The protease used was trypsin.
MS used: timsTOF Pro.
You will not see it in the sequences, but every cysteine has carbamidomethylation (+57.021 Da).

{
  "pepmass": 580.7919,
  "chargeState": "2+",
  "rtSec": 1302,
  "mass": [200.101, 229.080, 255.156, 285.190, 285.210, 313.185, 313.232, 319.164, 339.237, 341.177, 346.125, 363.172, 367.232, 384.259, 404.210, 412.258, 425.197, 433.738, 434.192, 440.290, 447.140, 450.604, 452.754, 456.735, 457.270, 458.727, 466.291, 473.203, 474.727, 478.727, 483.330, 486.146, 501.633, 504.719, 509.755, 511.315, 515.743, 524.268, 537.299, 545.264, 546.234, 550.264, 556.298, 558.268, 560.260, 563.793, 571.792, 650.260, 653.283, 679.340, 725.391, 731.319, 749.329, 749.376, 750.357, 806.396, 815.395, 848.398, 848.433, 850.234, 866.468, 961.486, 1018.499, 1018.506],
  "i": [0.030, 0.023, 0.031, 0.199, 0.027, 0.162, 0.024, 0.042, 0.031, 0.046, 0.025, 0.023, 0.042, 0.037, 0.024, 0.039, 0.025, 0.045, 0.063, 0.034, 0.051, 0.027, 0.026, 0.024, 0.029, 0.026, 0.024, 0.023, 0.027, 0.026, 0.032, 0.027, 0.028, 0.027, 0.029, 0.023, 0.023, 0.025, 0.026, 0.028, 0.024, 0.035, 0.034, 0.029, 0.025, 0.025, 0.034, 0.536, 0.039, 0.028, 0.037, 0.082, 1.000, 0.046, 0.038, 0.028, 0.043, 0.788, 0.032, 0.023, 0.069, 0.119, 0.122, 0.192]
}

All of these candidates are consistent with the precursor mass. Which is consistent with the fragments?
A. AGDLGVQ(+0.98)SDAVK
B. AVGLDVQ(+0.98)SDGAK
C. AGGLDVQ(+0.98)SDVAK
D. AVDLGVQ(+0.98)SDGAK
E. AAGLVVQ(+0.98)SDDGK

Best fit: E
Ion types: b and y; matched: 1 for A, 1 for B, 1 for C, 1 for D and 13 for E.

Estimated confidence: confident, 98%
Interpreted peaks:
200.101,b3
285.190,a4
313.185,b4
319.164,y3
384.259,a5
412.258,b5
434.192,y4
483.330,a6
509.755,y10++
511.315,b6
545.264,y11++
571.792,p-H2O++
650.260,y6
731.319,y7-H2O
749.329,y7
848.398,y8
961.486,y9
1018.506,y10